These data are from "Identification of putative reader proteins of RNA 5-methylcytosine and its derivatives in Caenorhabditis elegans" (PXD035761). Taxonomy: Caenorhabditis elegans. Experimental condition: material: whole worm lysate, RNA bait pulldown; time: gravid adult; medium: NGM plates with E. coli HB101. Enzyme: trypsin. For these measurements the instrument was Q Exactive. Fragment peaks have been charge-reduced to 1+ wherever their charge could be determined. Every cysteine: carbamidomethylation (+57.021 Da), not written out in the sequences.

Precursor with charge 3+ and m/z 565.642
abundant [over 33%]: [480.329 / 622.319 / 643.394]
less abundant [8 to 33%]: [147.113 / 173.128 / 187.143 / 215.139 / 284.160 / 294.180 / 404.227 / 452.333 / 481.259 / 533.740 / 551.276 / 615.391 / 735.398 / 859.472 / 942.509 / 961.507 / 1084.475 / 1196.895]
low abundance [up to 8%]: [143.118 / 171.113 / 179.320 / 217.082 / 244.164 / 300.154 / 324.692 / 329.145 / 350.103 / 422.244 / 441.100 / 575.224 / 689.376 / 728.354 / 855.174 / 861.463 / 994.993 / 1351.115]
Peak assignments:
147.11	y1 +K
294.18	y2 +F
422.24	y3 +Q
551.28	y4 +E
622.32	y5 +A
735.40	y6 +I
480.33	b4
643.39	b5 +Y
859.47	b7 +TD
404.23	y3-18
942.51	b8-18
452.33	a4
187.14	TI-28 internal
215.14	TI internal
217.08	TD internal
329.15	AEQ internal
Best hit: RIPIYTDTIAEQFK - near certain, 99%
PTMs: none
Elemental formula: C78H123N19O23
Intensity explained: 65%
Backbone bonds with an ion: 9 of 13
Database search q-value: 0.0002
Source protein: Non-muscle myosin heavy chain II (nmy-2, Q22869)
Residues: 131-144
Species: Caenorhabditis elegans
Precursor neutral mass: 1693.904 Da